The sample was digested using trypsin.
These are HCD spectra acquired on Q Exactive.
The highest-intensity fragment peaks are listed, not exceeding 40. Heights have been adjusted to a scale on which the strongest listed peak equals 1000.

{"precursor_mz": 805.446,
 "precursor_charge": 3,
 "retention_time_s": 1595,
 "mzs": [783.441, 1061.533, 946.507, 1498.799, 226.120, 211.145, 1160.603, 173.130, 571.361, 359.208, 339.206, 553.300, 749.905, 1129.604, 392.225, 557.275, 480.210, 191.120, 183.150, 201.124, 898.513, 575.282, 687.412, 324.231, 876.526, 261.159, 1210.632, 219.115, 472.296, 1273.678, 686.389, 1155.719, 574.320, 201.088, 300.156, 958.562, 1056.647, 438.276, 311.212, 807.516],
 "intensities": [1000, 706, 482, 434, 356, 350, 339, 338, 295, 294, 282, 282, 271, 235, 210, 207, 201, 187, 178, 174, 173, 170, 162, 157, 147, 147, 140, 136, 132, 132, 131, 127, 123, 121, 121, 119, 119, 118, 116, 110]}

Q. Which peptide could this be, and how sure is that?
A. AFTSSVPLLPGALVDYPDVLPSR
How sure: firm

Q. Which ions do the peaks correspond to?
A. 783.441 -> y7, 1061.533 -> y9, 946.507 -> y8, 1498.799 -> y14, 226.120 -> internal-PGA, 211.145 -> internal-PL, 1160.603 -> y10, 571.361 -> y5, 359.208 -> y3, 339.206 -> internal-LPGA, 553.300 -> internal-PGALVD, 749.905 -> y14²⁺, 392.225 -> y7²⁺, 191.120 -> a2, 183.150 -> internal-PL-CO, 898.513 -> b9-H2O, 575.282 -> b6-H2O, 324.231 -> internal-PLL, 219.115 -> b2, 472.296 -> y4, 1273.678 -> y11, 686.389 -> y6, 438.276 -> internal-PGALV

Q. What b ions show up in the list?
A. b2.

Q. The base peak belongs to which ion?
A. The peak at m/z 783.441 is assigned to y7, which represents the last 7 residues (PDVLPSR), charge 1+.